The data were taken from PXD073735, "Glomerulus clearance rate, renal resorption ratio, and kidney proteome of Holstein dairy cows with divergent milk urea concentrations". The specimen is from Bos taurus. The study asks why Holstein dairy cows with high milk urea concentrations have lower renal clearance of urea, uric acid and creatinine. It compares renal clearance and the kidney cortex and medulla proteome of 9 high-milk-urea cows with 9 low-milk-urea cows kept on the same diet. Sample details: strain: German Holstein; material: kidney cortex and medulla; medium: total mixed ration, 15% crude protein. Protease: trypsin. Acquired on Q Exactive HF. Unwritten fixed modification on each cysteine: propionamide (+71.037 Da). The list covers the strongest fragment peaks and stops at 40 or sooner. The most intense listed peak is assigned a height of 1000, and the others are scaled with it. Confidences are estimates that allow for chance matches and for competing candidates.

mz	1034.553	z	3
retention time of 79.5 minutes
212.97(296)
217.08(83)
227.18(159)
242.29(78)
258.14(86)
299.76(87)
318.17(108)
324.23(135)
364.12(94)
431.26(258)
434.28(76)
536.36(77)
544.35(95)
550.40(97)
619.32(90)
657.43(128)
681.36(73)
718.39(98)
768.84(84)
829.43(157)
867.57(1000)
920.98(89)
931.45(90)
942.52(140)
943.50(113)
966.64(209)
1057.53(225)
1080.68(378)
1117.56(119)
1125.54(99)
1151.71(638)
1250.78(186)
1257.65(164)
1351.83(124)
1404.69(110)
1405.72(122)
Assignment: LLESKEELDSLM(ox)TDETVANVPILILGNK selected as M+1 (0.90)
PTMs: oxidation on M12
Formula: C135H230N32O48S
Calculated monoisotopic mass: 3099.6261 Da
Matched intensity: 77%
Precursor neutral mass: 3100.637 Da (M+1 peak)
Residues the ladder does not order: E3-E7, S10-L11, T13-E15, P21-I22, G26-K28
Assignments: int ES at 217.08, b2 at 227.18, int KE at 258.14, y3 at 318.17, int PIL at 324.23, int M(ox)TD at 364.12, y4 at 431.26, y8(2+) at 434.28, y5 at 544.35, int PILIL at 550.40, y6 at 657.43, b7 at 829.43, y8 at 867.57, b8 at 942.52, y9 at 966.64, b9 at 1057.53, y10 at 1080.68, b20(2+) at 1117.56, y11 at 1151.71, y12 at 1250.78, b11 at 1257.65, y13 at 1351.83, b12 at 1404.69